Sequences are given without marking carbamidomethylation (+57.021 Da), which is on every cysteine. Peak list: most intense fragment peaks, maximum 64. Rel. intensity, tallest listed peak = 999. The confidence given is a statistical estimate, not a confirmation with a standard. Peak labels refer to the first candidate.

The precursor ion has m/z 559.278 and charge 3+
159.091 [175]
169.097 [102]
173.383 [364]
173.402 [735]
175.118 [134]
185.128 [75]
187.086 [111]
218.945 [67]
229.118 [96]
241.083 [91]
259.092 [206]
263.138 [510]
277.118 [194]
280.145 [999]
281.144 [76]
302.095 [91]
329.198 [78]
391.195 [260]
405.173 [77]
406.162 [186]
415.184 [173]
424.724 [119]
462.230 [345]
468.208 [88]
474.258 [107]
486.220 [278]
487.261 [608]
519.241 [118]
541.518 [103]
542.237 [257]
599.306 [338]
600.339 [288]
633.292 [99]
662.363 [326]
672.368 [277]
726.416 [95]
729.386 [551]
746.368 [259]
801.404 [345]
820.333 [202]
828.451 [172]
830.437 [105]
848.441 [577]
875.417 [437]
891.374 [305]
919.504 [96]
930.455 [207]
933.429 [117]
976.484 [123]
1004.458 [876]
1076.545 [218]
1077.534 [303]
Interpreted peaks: y_1 175.118; b_2 185.128; y_5++ 280.145; y_3 391.195; int(FEQ[Deamidated]) 406.162; int(N[Deamidated]GEI) 415.184; y_4 462.230; b_5-H2O 468.208; b_5 486.220; b_6 599.306; y_6 672.368; b_7 746.368; y_7 801.404; b_8 875.417; y_8 930.455; b_9 1004.458; y_9 1077.534
Suggested sequence: IAN[Deamidated]GEIFEQ[Deamidated]IPASER, probable
Mods: deamidation on N3 and deamidation on Q9 | Formula: C73H114N18O27 | Matched intensity: 42% | Backbone bonds with an ion: 10 of 14 | Protein: Lipoprotein LprG (FEAC_11590, A0A0D8FUR9) | Residues: 113-127 | Protein's organism: Ferrimicrobium acidiphilum | Neutral mass: 1674.812 Da

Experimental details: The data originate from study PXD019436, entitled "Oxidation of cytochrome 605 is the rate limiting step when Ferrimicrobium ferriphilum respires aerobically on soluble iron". The sample was obtained from Ferrimicrobium acidiphilum DSM 19497. Sample details: run type: fraction series; strain: DSM 19497; material: cells; fraction: basic reverse phase fraction 04. enzyme=trypsin. How were the spectra acquired? On Orbitrap Fusion, using HCD.